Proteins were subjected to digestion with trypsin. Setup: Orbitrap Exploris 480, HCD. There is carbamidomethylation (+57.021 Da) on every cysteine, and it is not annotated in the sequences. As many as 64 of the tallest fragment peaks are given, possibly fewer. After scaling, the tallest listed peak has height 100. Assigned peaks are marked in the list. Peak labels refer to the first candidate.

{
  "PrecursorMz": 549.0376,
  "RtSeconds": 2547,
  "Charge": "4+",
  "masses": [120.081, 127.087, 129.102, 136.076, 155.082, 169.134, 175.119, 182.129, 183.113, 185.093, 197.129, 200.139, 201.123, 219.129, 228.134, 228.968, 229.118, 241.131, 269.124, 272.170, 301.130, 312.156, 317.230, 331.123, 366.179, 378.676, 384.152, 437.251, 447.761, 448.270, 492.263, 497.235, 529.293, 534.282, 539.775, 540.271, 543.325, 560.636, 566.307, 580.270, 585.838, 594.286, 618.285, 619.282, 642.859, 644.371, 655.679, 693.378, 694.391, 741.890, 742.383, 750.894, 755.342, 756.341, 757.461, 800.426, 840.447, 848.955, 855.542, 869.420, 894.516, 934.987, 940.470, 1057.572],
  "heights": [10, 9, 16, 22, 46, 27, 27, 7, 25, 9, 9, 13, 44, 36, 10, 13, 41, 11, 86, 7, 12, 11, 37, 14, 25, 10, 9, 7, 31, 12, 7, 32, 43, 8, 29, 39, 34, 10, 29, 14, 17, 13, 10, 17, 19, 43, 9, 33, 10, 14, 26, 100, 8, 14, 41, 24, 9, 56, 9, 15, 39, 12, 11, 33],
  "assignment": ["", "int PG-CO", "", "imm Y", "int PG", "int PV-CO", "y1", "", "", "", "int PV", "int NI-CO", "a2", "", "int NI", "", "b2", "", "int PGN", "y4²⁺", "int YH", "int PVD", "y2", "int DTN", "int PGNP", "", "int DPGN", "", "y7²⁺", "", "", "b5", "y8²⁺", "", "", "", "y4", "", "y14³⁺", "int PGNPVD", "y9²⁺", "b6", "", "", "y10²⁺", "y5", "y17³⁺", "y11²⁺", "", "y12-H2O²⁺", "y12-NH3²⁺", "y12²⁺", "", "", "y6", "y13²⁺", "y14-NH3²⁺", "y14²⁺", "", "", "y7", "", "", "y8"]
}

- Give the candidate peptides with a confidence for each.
  IDPGNPVDTNIYHLTPEK[Methyl]R
Est. probability: 0.90
Could also be: none found

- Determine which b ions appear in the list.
  b2, b5 and b6.

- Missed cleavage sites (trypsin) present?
  Zero.

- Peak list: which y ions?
  y1, y2, y4, y5, y6, y7, y8, y9, y10, y11, y12, y13, y14 and y17.

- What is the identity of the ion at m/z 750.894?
  m/z 750.894 is assigned as y12²⁺, that is, the last 12 residues (DTNIYHLTPEKR), charge 2+.